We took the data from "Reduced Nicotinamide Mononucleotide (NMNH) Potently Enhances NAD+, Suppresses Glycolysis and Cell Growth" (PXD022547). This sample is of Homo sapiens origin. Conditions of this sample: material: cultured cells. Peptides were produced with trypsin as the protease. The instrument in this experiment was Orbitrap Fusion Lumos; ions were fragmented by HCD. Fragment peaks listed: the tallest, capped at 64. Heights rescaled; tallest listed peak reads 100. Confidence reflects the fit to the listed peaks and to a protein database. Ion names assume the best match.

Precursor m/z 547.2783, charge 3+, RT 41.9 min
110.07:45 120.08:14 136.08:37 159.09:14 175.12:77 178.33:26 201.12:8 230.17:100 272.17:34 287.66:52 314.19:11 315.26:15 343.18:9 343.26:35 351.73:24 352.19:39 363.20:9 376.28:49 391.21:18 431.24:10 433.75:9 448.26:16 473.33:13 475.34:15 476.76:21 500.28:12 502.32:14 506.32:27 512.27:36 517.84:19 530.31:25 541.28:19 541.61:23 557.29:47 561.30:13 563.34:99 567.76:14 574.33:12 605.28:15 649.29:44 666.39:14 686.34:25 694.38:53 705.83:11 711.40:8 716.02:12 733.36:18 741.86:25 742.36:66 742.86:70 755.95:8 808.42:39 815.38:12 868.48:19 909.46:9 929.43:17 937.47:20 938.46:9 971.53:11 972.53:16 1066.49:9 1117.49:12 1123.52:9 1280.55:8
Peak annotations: [(175.12, "y(1) +R"), (574.33, "y(4) +GWR"), (287.66, "y(4)++"), (352.19, "y(5)++ +E"), (567.76, "y(9)++"), (649.29, "y(10)++ +Y"), (343.26, "b(1) +(tmt)-L"), (506.32, "b(2) +Y"), (563.34, "b(3) +G"), (694.38, "b(4) +M"), (808.42, "b(5) +N"), (937.47, "b(6) +E"), (1066.49, "b(7) +E"), (1123.52, "b(8) +G"), (733.36, "b(10)++ +WR"), (314.19, "y(2)-NH3"), (500.28, "y(3)-NH3"), (557.29, "y(4)-NH3"), (686.34, "y(5)-NH3"), (343.18, "y(5)-H2O++"), (815.38, "y(6)-NH3"), (929.43, "y(7)-NH3"), (1117.49, "y(9)-NH3"), (1280.55, "y(10)-NH3"), (315.26, "a(1)"), (666.39, "a(4)"), (541.28, "prec-H2O+++"), (541.61, "prec-NH3+++"), (136.08, "Y immonium"), (159.09, "W immonium"), (230.17, "whole tag")]
Plausible peptides:
#1 (tmt)-LYGMNEEGWRR - confident
Modified residues: a TMT 6/10/11-plex tag on the N-terminus; Chemical formula: C69[13C]4H111N20[15N]O20S; Theoretical neutral mass: 1638.8140 Da; Precursor error: -0.5 ppm; Explained intensity: 57%; Bonds covered: 9 of 10; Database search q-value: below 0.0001; Protein: Procathepsin L (CTSL, P07711); Position in protein: 39-49; Species: Homo sapiens; Precursor neutral mass: 1638.813 Da